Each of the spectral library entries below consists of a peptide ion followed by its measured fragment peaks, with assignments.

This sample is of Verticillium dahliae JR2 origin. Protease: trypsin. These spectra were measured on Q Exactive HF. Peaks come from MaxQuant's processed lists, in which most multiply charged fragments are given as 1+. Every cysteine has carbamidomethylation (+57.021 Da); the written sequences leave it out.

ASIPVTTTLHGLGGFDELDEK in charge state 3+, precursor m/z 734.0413
[
- mass: 159.08; abundance: 7; annotation: b2
- mass: 169.13; abundance: 94; annotation: internal-PV-28
- mass: 175.12; abundance: 9
- mass: 183.15; abundance: 7
- mass: 197.13; abundance: 39; annotation: internal-PV
- mass: 235.08; abundance: 6
- mass: 240.13; abundance: 8
- mass: 245.08; abundance: 7; annotation: internal-DE
- mass: 252.11; abundance: 26
- mass: 254.15; abundance: 33; annotation: b3-18
- mass: 258.15; abundance: 43; annotation: y2-18
- mass: 276.16; abundance: 55; annotation: y2
- mass: 280.17; abundance: 11; annotation: internal-SIP-18
- mass: 286.14; abundance: 15
- mass: 298.18; abundance: 26; annotation: internal-SIP
- mass: 381.21; abundance: 10
- mass: 391.18; abundance: 27; annotation: y3
- mass: 399.22; abundance: 12; annotation: internal-PVTT
- mass: 404.22; abundance: 7
- mass: 424.19; abundance: 7
- mass: 464.26; abundance: 11
- mass: 482.26; abundance: 22
- mass: 500.27; abundance: 11; annotation: internal-PVTTT
- mass: 504.27; abundance: 19; annotation: y4
- mass: 554.29; abundance: 9
- mass: 595.35; abundance: 16
- mass: 613.35; abundance: 11
- mass: 633.31; abundance: 28; annotation: y5
- mass: 686.44; abundance: 14
- mass: 722.42; abundance: 8
- mass: 724.40; abundance: 7
- mass: 748.34; abundance: 10; annotation: y6
- mass: 750.42; abundance: 15
- mass: 794.41; abundance: 21
- mass: 807.43; abundance: 7
- mass: 916.47; abundance: 12; annotation: y17^2+
- mass: 920.52; abundance: 18
- mass: 952.42; abundance: 18; annotation: y8
- mass: 1009.44; abundance: 59; annotation: y9
- mass: 1041.45; abundance: 11
- mass: 1045.58; abundance: 35
- mass: 1100.53; abundance: 7
- mass: 1116.62; abundance: 16
- mass: 1122.53; abundance: 25; annotation: y10
- mass: 1179.55; abundance: 99; annotation: y11
- mass: 1181.59; abundance: 13
- mass: 1199.65; abundance: 7
- mass: 1217.67; abundance: 32
- mass: 1296.65; abundance: 15
- mass: 1314.70; abundance: 7
- mass: 1316.61; abundance: 100; annotation: y12
- mass: 1318.61; abundance: 9
- mass: 1331.71; abundance: 22
- mass: 1425.69; abundance: 10
- mass: 1429.69; abundance: 12; annotation: y13
- mass: 1430.68; abundance: 9
- mass: 1457.68; abundance: 10
- mass: 1467.78; abundance: 47
- mass: 1530.73; abundance: 7
- mass: 1631.78; abundance: 10; annotation: y15
- mass: 1653.81; abundance: 22
- mass: 1732.84; abundance: 62; annotation: y16
- mass: 1832.90; abundance: 14
- mass: 1928.96; abundance: 80; annotation: y18
]
Confidence: near certain, 99%

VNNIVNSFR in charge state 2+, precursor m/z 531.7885
[
- mass: 74.06; abundance: 2
- mass: 86.10; abundance: 16; annotation: imm. L/I
- mass: 87.06; abundance: 7; annotation: imm. N
- mass: 88.04; abundance: 2
- mass: 110.07; abundance: 3
- mass: 120.08; abundance: 9; annotation: imm. F
- mass: 127.09; abundance: 3
- mass: 129.10; abundance: 3
- mass: 136.08; abundance: 8
- mass: 147.11; abundance: 2
- mass: 159.11; abundance: 2
- mass: 169.10; abundance: 13
- mass: 175.12; abundance: 11; annotation: y1
- mass: 183.11; abundance: 2
- mass: 186.12; abundance: 6; annotation: a2
- mass: 197.09; abundance: 14; annotation: b2-17
- mass: 200.14; abundance: 11; annotation: internal-NI-28
- mass: 207.11; abundance: 2
- mass: 212.07; abundance: 3
- mass: 214.10; abundance: 2
- mass: 214.12; abundance: 41; annotation: b2
- mass: 222.73; abundance: 2
- mass: 228.13; abundance: 3; annotation: internal-NI
- mass: 229.09; abundance: 14; annotation: internal-NN
- mass: 247.11; abundance: 2
- mass: 282.18; abundance: 2
- mass: 283.14; abundance: 2
- mass: 297.16; abundance: 2
- mass: 311.13; abundance: 9; annotation: b3-17
- mass: 322.19; abundance: 3; annotation: y2
- mass: 325.15; abundance: 2
- mass: 328.16; abundance: 25; annotation: b3
- mass: 342.18; abundance: 6; annotation: internal-NNI
- mass: 379.20; abundance: 16
- mass: 396.22; abundance: 7
- mass: 409.22; abundance: 7; annotation: y3
- mass: 413.25; abundance: 2
- mass: 429.19; abundance: 2
- mass: 506.24; abundance: 2; annotation: y4-17
- mass: 523.26; abundance: 35; annotation: y4
- mass: 605.31; abundance: 2; annotation: y5-17
- mass: 622.33; abundance: 100; annotation: y5
- mass: 632.32; abundance: 6
- mass: 697.42; abundance: 2
- mass: 700.34; abundance: 6
- mass: 735.42; abundance: 24; annotation: y6
- mass: 832.43; abundance: 3; annotation: y7-17
- mass: 849.46; abundance: 34; annotation: y7
- mass: 946.48; abundance: 3; annotation: y8-17
- mass: 963.50; abundance: 8; annotation: y8
- mass: 974.46; abundance: 3
]
Confidence: near certain, 99%